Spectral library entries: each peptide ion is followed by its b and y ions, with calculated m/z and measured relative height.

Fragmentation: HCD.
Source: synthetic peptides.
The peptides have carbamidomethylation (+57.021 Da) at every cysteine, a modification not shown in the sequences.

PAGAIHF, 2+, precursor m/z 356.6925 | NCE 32
166.0863 23 y1
169.0972 14 b2
226.1186 13 b3
297.1557 58 b4
303.1452 100 y2
410.2398 14 b5
416.2292 6 y3
544.2878 10 y5
615.3250 17 y6

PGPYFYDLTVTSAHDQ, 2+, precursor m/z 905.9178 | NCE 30
147.0764 26 y1
155.0815 46 b2
252.1343 17 b3
262.1034 12 y2
399.1623 100 y3
415.1976 53 b4
470.1994 27 y4
557.2314 36 y5
562.2660 53 b5
658.2791 58 y6
725.3293 38 b6
757.3475 30 y7
775.3698 12 b14++
828.8807 21 y14++
832.8832 35 b15++
840.3563 40 b7
857.3914 8 y15++
858.3952 52 y8
953.4404 14 b8
971.4792 44 y9
1054.4880 13 b9
1086.5062 44 y10
1153.5564 10 b10
1249.5696 66 y11
1396.6379 36 y12
1412.6732 7 b13
1559.7013 8 y13

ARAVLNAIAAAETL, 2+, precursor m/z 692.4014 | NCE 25
132.1019 10 y1
233.1496 83 y2
362.1922 16 y3
405.2532 24 b8++
433.2293 9 y4
440.7718 78 b9++
476.2903 100 b10++
504.2664 14 y5
511.8089 57 b11++
575.3035 15 y6
576.3302 47 b12++
625.3780 8 b6
626.8541 56 b13++
688.3876 8 y7
696.4152 14 b7
809.4992 72 b8
880.5363 60 b9
951.5734 72 b10
1022.6105 50 b11
1151.6531 80 b12

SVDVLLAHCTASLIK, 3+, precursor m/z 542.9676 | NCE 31
147.1128 24 y1
187.1077 76 b2
260.1969 16 y2
302.1347 29 b3
373.2809 3 y3
401.2031 3 b4
460.3130 8 y4
465.2473 26 y8++
500.7658 21 y9++
531.3501 5 y5
557.3079 29 y10++
613.8499 45 y11++
632.3978 11 y6
663.3841 21 y12++
720.8976 100 y13++
792.4284 26 y7
929.4873 32 y8
1000.5244 32 y9
1113.6085 13 y10
1226.6925 3 y11